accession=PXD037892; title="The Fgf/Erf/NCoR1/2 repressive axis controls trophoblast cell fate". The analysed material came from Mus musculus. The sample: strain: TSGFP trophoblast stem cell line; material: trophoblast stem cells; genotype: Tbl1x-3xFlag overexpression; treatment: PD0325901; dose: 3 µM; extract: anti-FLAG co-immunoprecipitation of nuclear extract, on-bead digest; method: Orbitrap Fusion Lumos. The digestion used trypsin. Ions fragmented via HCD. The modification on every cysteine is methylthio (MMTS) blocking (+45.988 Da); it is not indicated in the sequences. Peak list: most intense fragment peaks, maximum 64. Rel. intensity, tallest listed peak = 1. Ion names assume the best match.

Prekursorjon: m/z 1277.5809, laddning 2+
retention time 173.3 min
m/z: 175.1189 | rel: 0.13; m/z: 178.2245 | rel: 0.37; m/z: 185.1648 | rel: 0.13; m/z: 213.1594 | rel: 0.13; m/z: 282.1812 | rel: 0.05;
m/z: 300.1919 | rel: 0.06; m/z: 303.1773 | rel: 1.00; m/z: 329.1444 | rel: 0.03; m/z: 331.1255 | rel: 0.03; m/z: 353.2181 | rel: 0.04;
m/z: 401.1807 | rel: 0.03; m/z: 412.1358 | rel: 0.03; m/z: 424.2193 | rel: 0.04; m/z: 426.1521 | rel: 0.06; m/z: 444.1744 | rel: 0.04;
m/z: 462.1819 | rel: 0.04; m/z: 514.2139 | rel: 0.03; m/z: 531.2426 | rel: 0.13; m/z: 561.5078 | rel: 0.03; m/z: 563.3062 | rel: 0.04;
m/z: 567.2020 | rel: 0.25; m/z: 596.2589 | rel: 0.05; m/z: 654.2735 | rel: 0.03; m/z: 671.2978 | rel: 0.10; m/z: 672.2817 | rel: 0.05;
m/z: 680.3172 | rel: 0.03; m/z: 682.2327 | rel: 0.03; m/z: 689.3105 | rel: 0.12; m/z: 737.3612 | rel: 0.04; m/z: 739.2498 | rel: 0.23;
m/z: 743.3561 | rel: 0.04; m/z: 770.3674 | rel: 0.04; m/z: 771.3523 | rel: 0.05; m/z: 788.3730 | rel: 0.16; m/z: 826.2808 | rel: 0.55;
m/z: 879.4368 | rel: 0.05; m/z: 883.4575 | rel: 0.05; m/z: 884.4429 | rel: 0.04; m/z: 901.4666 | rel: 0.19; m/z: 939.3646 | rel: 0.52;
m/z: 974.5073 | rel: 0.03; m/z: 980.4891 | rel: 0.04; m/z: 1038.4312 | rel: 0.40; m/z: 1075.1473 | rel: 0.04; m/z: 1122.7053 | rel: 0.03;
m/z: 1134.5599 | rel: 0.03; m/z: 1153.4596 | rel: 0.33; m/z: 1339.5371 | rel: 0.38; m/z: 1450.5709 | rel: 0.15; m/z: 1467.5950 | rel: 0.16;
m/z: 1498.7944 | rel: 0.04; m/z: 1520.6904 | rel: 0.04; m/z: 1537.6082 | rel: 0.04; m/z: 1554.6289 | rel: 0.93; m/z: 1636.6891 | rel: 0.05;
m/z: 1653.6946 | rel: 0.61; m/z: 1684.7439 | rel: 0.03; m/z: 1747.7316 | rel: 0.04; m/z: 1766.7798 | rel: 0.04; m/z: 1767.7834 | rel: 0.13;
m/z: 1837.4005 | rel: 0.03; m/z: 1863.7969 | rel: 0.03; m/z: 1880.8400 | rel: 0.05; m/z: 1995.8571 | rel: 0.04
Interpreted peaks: y1 +R 175.1189; y2 +Q 303.1773; y4 +CD 567.2020; y5 +D 682.2327; y6 +G 739.2498; y7 +S 826.2808; y8 +L 939.3646; y9 +V 1038.4312; y10 +D 1153.4596; y11 +W 1339.5371; y12 +Q 1467.5950; y13 +S 1554.6289; y14 +V 1653.6946; y15 +I 1766.7798; y16 +N 1880.8400; y17 +D 1995.8571; b2 +LV 213.1594; b3 +S 300.1919; b8 788.3730; b9 +I 901.4666; y3-NH3 401.1807; y12-NH3 1450.5709; y13-NH3 1537.6082; y16-NH3 1863.7969; b3-H2O 282.1812; b4-H2O 353.2181; b8-H2O 770.3674; b8-NH3 771.3523; b9-H2O 883.4575; b9-NH3 884.4429; a2 185.1648; internal-TDN 331.1255
Call: LVSASTDNIVSQWDVLSGDCDQR, probability 0.99
Mods: only the fixed ones; Molecular formula: C105H168N30O40S2; Share of listed intensity explained: 78%; Bonds covered: 18 of 22; Source protein: Retinoblastoma-binding protein 5 (Rbbp5, Q8BX09); Species: Mus musculus; Stretches of unproven order: L1-V2, A4-T6, C20-D21